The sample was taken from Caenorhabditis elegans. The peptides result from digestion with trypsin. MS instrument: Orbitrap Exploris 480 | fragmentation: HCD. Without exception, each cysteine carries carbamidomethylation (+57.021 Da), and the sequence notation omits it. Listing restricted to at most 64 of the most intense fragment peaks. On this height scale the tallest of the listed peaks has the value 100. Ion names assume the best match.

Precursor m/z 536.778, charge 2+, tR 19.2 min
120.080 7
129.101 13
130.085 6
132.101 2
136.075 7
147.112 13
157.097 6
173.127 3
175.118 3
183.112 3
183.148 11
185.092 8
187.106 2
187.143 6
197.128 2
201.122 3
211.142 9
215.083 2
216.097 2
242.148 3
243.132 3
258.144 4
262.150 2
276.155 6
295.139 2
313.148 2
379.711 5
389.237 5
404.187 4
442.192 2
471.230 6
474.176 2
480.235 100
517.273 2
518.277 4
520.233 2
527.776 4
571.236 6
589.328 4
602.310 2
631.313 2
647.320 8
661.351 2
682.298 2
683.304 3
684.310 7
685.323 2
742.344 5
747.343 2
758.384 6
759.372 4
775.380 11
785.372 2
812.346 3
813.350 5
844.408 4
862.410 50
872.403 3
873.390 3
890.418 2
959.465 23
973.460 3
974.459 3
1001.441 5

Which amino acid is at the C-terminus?
K, lysine.

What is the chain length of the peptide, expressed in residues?
Number of residues: 9.

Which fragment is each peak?
y1-H2O = 129.101, y1-NH3 = 130.085, y1 = 147.112, internal PS-CO = 157.097, a2 = 183.148, internal PS = 185.092, b2 = 211.142, internal SQ = 216.097, internal EI = 243.132, y2-H2O = 258.144, y2 = 276.155, internal PSQ-H2O = 295.139, internal PSQ = 313.148, y3 = 389.237, internal PSQE = 442.192, y8-H2O++ = 471.230, internal SQEE = 474.176, y8++ = 480.235, y4 = 518.277, precursor-H2O++ = 527.776, internal PSQEE = 571.236, y5 = 647.320, b6 = 684.310, y6 = 775.380, y7 = 862.410, y8 = 959.465

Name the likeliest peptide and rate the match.
LPSQEEIEK
Posterior probability: 99%
Lower-ranked matches: none found

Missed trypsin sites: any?
No missed cleavages.

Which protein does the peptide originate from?
Ubiquitin carboxyl-terminal hydrolase 47 (CELE_T05H10.1, Q22240), residues 792 to 800.

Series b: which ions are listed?
b2 and b6.

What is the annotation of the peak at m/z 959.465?
Assignment for m/z 959.465: y8, i.e. the last 8 residues (PSQEEIEK), charge 1+.